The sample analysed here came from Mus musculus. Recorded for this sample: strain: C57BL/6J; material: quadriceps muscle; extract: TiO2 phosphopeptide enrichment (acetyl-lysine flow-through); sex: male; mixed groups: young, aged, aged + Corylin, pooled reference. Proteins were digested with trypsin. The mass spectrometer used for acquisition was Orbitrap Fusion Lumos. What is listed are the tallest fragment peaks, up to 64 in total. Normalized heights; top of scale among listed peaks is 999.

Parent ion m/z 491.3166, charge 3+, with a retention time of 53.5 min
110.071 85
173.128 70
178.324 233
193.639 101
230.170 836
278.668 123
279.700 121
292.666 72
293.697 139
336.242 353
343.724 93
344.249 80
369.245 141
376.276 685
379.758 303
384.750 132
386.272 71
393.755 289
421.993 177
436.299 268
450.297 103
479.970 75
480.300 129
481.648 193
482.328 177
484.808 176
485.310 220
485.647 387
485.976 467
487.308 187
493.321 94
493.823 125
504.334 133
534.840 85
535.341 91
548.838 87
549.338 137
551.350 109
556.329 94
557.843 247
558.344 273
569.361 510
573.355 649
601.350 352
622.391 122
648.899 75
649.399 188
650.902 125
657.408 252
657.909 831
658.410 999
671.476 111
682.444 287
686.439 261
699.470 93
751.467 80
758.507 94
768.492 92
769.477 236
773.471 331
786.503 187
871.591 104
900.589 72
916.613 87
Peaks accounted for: {"y1 +K(tmt)": 376.276, "y2 +Q": 504.334, "y3 +S(-h2o)": 573.355, "y4 +L": 686.439, "y4++": 343.724, "y5 +S": 773.471, "b1 +(tmt)-R": 386.272, "b1++": 193.639, "b3++ +LS": 293.697, "b4 +L": 699.470, "b5 +S": 786.503, "b5++": 393.755, "b6++ +L": 450.297, "b7++ +S(-h2o)": 484.808, "b8++ +Q": 548.838, "y2-NH3": 487.308, "y3-NH3": 556.329, "y3-NH3++": 278.668, "y8-H2O++": 534.840, "b2-NH3": 482.328, "b3-NH3": 569.361, "b4-NH3": 682.444, "b5-H2O": 768.492, "b5-NH3": 769.477, "b5-H2O++": 384.750, "a4": 671.476, "a5": 758.507, "parent-H2O+++": 485.310, "tag ion": 230.170, "parent-H2O+++ iso1": 485.647, "parent-H2O+++ iso2": 485.976, "y8-H2O++ iso1": 535.341}
Top candidate: (tmt)-RLSLSLS(-h2o)QK(tmt)
Estimated probability: 90%
PTMs: a TMT 6/10/11-plex tag on the N-terminus, dehydration on S7 and a TMT 6/10/11-plex tag on K9
Intensity explained: 53%
Bonds covered: 7 of 8
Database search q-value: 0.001
Protein: Striated muscle-specific serine/threonine-protein kinase (Speg, Q62407)
Organism: Mus musculus